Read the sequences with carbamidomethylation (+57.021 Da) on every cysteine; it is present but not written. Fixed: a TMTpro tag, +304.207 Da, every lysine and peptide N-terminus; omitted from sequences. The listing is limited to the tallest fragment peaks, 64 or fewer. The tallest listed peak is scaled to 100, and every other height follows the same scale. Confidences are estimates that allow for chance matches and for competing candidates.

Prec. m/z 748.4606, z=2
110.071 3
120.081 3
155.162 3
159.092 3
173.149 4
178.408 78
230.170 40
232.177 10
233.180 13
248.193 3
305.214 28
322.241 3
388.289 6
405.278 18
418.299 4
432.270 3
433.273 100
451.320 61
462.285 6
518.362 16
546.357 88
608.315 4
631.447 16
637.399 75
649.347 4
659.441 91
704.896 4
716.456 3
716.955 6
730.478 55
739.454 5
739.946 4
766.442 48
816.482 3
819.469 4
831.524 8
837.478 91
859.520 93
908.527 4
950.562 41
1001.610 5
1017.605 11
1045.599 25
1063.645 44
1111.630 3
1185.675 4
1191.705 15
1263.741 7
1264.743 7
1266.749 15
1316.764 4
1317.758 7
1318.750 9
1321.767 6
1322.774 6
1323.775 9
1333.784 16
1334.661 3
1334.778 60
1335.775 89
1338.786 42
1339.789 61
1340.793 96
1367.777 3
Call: QLIAEWK
P(correct): 0.99
Modifications: only the fixed ones | Theoretical neutral mass: 1494.9055 Da | Cleavages seen: 6 of 6 | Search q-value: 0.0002 | From protein: Thyroid receptor-interacting protein 11 (TRIP11, Q15643) | Taxon: Homo sapiens | Precursor neutral mass: 1494.907 Da
Assignments: 159.09 imm W, 305.21 intact tag, 405.28 a1, 433.27 b1, 451.32 y1, 518.36 a2, 546.36 b2, 631.45 a3, 637.40 y2, 659.44 b3, 730.48 b4, 739.45 p-H2O++, 739.95 p-NH3++, 766.44 y3, 819.47 y4-H2O, 831.52 a5, 837.48 y4, 859.52 b5, 950.56 y5, 1017.61 a6, 1045.60 b6, 1063.65 y6

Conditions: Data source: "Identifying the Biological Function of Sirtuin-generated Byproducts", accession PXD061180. Sampled organism(s): Homo sapiens. Recorded for this sample: strain: HCT116; material: cell lysate; extract: soluble fraction after 48-58 °C heat gradient; multiplexed treatments: water control, O-acetyl-ADP-ribose, ADP-ribose, nicotinamide, NAD, AMP (1 mM each). Proteolysis was carried out with trypsin. MS2 spectra: HCD, acquired on Orbitrap Fusion Lumos.